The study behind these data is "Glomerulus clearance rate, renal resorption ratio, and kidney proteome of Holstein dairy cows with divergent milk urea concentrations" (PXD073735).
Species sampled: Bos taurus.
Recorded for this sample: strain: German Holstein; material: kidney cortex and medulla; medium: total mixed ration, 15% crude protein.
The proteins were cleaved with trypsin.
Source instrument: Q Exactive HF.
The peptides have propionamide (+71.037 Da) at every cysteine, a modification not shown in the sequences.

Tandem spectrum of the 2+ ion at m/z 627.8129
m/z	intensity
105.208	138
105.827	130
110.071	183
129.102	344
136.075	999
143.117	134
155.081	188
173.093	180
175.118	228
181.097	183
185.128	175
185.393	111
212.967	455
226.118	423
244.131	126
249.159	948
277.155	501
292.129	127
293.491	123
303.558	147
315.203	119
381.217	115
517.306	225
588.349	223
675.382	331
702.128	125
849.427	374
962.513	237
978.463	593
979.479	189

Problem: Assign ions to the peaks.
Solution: 175.118 y1, 517.306 y4, 588.349 y5, 675.382 y6, 849.427 y7, 978.463 y8, 277.155 b2, 249.159 a2, 185.128 AL internal, 136.075 Y immonium

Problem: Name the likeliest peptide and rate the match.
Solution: YLECSALTQR
Reliability: 99%